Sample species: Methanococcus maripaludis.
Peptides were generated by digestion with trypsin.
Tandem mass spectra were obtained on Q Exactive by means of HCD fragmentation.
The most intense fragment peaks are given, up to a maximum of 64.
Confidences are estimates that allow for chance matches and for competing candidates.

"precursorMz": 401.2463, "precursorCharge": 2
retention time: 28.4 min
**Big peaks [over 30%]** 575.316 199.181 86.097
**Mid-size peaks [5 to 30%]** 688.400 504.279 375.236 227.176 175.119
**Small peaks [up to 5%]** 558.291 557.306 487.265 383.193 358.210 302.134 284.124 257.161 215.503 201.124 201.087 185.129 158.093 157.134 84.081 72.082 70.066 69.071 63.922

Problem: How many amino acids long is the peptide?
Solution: Residue count: 7.

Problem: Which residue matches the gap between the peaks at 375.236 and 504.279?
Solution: The gap amounts to 129.043; the matching residue is glutamate (E) at residue mass 129.043.

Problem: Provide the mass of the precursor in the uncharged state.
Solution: It comes to 800.478 Da, via (m/z − 1.00728) × 2.

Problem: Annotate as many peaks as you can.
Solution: 175.119: y1 +R, 375.236: y3 +TV, 504.279: y4 +E, 575.316: y5 +A, 688.400: y6 +I, 227.176: b2 +II, 158.093: y1-NH3, 257.161: y2-NH3, 358.210: y3-NH3, 557.306: y5-H2O, 558.291: y5-NH3, 199.181: a2, 157.134: internal-IA-CO, 185.129: internal-IA, 201.087: internal-AE, 201.124: internal-TV, 284.124: internal-AET-H2O, 302.134: internal-AET, 72.082: imm. V, 86.097: imm. L/I

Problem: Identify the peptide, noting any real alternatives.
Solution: IIAETVR [99%]

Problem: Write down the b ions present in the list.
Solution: b2.

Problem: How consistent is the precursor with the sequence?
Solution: Theoretical m/z = 401.2451, thus error = +3.0 ppm.